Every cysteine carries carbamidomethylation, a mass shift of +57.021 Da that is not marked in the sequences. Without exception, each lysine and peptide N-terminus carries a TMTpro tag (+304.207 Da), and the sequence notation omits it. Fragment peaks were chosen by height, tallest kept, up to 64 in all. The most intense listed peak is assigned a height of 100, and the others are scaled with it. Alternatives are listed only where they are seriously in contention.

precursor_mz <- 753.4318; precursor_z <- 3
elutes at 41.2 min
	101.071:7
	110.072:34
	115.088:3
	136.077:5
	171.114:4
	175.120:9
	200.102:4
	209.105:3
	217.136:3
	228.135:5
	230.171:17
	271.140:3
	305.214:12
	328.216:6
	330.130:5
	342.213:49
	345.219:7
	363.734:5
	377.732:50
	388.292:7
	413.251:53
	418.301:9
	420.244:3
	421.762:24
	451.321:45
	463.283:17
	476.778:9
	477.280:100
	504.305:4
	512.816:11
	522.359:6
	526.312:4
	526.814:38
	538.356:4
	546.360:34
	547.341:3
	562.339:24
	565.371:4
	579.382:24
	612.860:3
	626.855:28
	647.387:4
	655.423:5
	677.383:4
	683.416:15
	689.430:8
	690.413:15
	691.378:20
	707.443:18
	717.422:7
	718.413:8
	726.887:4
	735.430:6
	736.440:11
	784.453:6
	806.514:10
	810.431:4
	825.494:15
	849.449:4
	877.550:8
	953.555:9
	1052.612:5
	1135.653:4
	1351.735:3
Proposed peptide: LQHAAQVAEEAVQQK
Conf.: 0.99
PTMs: only the fixed ones | Molecular formula: C86[13C]14H166N24[15N]4O30 | Monoisotopic mass: 2257.2676 Da | Mass error: +2.7 ppm | Matched intensity: 76% | Bond coverage: 14 of 14 | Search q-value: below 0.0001 | Protein's organism: Mus musculus
Interpreted peaks:
b6^2: 477.280
b5^2: 413.251
b4^2: 377.732
b3^2: 342.213
y1: 451.321
b7^2: 526.814
b2: 546.360
immonium H: 110.072
b9^2: 626.855
b8^2: 562.339
y2: 579.382
b10^2: 691.378
y3: 707.443
b3: 683.416
y3-NH3: 690.413
b5: 825.494
tag ion: 305.214
b4-H2O: 736.440
y4: 806.514
b6: 953.555
b1: 418.301
y5: 877.550
y3-H2O: 689.430
immonium Q: 101.071
int(AEE): 330.130
b7: 1052.612
int(QV): 228.135
a3: 655.423
int(AQ): 200.102
int(VA): 171.114
int(HA): 209.105
int(AAQ): 271.140

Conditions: Taxonomy: Mus musculus. Sample conditions: material: medial prefrontal cortex. Proteins were digested with trypsin. The instrument in this experiment was Orbitrap Fusion Lumos.